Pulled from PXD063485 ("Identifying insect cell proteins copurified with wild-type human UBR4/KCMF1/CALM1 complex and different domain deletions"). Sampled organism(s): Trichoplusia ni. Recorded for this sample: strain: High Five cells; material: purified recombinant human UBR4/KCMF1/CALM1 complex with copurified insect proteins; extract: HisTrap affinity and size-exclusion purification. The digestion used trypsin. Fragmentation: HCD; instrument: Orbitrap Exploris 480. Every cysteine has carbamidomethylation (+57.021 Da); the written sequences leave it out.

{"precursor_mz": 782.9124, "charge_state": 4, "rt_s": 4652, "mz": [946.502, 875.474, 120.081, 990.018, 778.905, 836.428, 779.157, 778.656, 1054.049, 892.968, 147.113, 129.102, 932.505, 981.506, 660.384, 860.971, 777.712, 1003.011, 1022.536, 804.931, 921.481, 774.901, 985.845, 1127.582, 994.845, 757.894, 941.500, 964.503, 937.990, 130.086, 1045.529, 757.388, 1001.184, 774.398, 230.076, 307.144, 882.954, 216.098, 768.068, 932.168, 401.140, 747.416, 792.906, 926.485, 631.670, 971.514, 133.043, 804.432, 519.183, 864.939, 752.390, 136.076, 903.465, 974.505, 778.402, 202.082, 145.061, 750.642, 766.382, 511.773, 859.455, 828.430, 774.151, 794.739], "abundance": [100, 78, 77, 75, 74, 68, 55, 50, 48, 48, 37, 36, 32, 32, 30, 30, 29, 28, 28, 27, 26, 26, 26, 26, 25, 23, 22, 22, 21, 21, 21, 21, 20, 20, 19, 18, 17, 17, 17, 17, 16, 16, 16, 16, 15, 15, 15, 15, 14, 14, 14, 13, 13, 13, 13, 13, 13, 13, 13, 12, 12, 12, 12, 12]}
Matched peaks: y(1) +K = 147.113; y(2) +C = 307.144; y(16)(2+) = 946.502; y(17)(2+) +S = 990.018; y(18)(2+) +Q = 1054.049; y(19)(2+) +F = 1127.582; y(20)(3+) +Q = 794.739; b(5) = 660.384; b(6) +S = 747.416; b(7) +Q = 875.474; b(8) +F = 1022.536; b(8)(2+) = 511.773; b(24)(3+) = 941.500; b(25)(3+) +C = 994.845; y(1)-18 = 129.102; y(1)-17 = 130.086; y(16)-17(2+) = 937.990; y(17)-17(2+) = 981.506; y(18)-17(2+) = 1045.529; parent-18(4+) = 778.402; parent-17(4+) = 778.656; internal-SQ = 216.098; imm. F = 120.081; imm. C(cam) = 133.043; imm. Y = 136.076; parent-17(4+) isotope = 778.905; parent-17(4+) 2nd isotope = 779.157
Likeliest peptide: NYRLLSQFQSPYTGRIYGRHITGLCK [highly likely]
PTMs: only the fixed ones
Error: +2.1 ppm
Cleavages seen: 8 of 25
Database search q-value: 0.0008
Protein match: 28S ribosomal protein S18c, mitochondrial (LOC113494957, A0A7E5VLY6)
Protein's organism: Trichoplusia ni
Observed mass: 3127.620 Da